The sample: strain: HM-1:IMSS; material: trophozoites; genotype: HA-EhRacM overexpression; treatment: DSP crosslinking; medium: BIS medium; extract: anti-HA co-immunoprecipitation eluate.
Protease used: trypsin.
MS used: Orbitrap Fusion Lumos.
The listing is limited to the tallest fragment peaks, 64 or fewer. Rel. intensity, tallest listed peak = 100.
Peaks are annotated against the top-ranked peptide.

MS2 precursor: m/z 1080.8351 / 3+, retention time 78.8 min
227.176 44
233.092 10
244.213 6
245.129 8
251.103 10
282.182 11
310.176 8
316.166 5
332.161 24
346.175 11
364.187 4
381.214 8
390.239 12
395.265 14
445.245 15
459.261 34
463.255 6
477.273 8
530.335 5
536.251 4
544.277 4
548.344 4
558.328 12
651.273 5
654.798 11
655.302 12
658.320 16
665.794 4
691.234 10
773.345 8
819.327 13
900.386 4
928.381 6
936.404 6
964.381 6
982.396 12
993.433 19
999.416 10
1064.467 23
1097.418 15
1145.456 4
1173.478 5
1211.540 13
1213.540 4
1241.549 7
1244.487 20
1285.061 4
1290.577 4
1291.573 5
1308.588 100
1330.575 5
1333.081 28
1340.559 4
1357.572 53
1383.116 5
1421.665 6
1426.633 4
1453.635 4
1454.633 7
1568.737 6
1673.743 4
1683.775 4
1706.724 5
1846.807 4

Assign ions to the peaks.
310.176 y2 +YK | 381.214 y3 +A | 544.277 y4 +Y | 658.320 y5 +N | 773.345 y6 +D | 936.404 y7 +Y | 993.433 y8 +G | 1064.467 y9 +A | 1211.540 y10 +F | 1308.588 y11 +P | 654.798 y11^2 | 1421.665 y12 +I | 1568.737 y13 +F | 1683.775 y14 +D | 1333.081 y23^2 | 227.176 b2 +LI | 390.239 b3 +Y | 477.273 b4 +S | 364.187 y3-NH3 | 1290.577 y11-H2O | 1291.573 y11-NH3 | 459.261 b4-H2O | 558.328 b5-H2O | 233.092 internal-YS-H2O | 245.129 internal-PF | 251.103 internal-YS | 316.166 internal-PFA | 463.255 internal-IYSV | 536.251 internal-PFAGY | 651.273 internal-PFAGYD | 655.302 y11^2 iso1

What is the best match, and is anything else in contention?
LIYSVPSGSC(cam)SDKYDFIPFAGYDNYAYK - almost certain

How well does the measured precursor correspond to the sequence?
Calculation gives m/z 1080.8339, hence an error of +1.1 ppm.